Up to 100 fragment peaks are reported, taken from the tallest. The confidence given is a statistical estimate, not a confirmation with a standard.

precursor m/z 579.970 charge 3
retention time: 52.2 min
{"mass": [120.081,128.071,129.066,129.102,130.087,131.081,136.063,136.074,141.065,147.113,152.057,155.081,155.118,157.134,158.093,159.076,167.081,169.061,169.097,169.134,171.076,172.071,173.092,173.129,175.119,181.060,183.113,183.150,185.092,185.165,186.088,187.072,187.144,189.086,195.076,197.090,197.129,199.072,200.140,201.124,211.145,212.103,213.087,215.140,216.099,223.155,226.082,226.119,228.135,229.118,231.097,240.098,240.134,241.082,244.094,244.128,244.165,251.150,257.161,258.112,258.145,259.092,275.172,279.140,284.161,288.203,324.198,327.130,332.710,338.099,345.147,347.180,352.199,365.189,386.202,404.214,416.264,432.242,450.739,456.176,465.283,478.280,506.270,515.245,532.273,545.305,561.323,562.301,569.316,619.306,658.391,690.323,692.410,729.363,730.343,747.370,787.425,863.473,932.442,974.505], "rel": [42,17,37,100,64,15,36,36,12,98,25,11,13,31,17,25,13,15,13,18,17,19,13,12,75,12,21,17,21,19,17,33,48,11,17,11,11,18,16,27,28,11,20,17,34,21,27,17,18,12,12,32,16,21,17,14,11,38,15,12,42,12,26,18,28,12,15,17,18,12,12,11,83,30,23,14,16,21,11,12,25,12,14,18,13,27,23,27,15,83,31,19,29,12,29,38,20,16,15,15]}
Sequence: TIHININGQQSQEQK
Confidence in the match: confident
Theoretical neutral mass: 1736.8806 Da
Explained intensity: 37%
Protein match: Vitellogenin-6 (vit-6, P18948)
Taxon: Caenorhabditis elegans
Precursor neutral mass: 1736.888 Da
Peptide ends: one end was not made by the enzyme
Order taken from the database: T1-I2, N5-I6
Peak identities:
147.113 → y1
275.172 → y2
404.214 → y3
532.273 → y4
619.306 → y5
747.370 → y6
932.442 → y8
215.140 → b2
352.199 → b3
465.283 → b4
692.410 → b6
863.473 → b8
432.242 → b8^2
129.102 → y1-H2O
130.087 → y1-NH3
257.161 → y2-H2O
258.145 → y2-NH3
386.202 → y3-H2O
515.245 → y4-NH3
730.343 → y6-NH3
197.129 → b2-H2O
562.301 → b5-NH3
974.505 → b9-NH3
187.144 → a2
478.280 → int IHIN

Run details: Organisms in this study: Caenorhabditis elegans and Homo sapiens. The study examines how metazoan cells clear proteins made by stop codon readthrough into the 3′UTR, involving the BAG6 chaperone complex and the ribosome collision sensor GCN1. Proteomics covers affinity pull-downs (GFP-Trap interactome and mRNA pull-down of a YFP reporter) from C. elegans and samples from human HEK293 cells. Digestion of the proteins employed trypsin. The instrument was Q Exactive HF, and the fragmentation method was HCD.